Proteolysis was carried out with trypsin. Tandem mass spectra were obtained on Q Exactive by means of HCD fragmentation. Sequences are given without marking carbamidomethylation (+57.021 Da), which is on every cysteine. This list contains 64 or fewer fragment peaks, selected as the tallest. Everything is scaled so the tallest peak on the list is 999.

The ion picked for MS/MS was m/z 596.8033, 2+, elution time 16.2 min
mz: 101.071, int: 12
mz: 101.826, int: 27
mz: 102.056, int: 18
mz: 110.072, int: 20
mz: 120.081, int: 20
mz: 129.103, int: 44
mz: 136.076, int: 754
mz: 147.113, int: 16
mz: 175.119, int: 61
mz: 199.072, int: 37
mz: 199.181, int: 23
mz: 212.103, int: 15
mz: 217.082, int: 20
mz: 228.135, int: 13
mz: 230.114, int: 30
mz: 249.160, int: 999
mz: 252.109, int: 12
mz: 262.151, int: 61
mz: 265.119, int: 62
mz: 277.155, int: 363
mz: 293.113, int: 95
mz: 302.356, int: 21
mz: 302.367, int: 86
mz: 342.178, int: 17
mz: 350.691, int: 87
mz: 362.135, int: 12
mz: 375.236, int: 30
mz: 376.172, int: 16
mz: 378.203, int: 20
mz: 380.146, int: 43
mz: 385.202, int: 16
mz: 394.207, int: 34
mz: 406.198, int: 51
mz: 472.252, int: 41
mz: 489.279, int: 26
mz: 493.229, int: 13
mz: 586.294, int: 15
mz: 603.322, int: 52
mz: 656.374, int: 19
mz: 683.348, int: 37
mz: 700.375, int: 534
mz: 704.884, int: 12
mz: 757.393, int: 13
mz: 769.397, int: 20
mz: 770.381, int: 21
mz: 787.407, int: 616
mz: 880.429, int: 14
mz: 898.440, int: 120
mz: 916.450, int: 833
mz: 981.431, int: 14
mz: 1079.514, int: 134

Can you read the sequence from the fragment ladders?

Precursor at m/z 596.8033 and 2+, hence neutral mass 1191.592 Da.

y ions, from the C-terminus, starting at water plus a proton (19.018):
y1 175.119: +156.101 = R
y2 262.151: +87.032 = S
y3 375.236: +113.085 = L/I
y4 489.279: +114.043 = N
y5 603.322: +114.043 = N
y6 700.375: +97.053 = P
y7 787.407: +87.032 = S
y8 916.450: +129.043 = E
y9 1079.514: +163.064 = Y
What remains between the final y ion and the whole peptide (MH+)? 113.09 = L/I

From the N-terminus, the b series, with one proton (1.007) as its origin:
b2 277.155: +276.148 = tentatively L/I + Y, order unknown
b3 406.198: +129.043 = E
b4 493.229: +87.031 = S

Peptide matched to the spectrum: LYESPNNLSR, computed mass 1191.588 Da. These steps cannot tell L from I.

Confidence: 99%
Peak identities: 249.16 a2, 916.45 y8, 136.08 imm(Y), 787.41 y7, 700.38 y6, 277.16 b2, 1079.51 y9, 898.44 y8-H2O, 293.11 int YE, 350.69 y6²⁺, 265.12 int YE-CO, 175.12 y1, 262.15 y2, 603.32 y5, 406.20 b3, 380.15 int YES, 472.25 y4-NH3, 199.07 int ES-H2O, 683.35 y6-NH3, 394.21 y7²⁺, 375.24 y3, 489.28 y4, 770.38 y7-NH3, 217.08 int ES, 769.40 y7-H2O, 378.20 a3, 102.06 imm(E), 342.18 y6-NH3²⁺, 385.20 y7-H2O²⁺, 586.29 y5-NH3, 212.10 int PN, 228.14 int NL, 493.23 b4, 362.14 int YES-H2O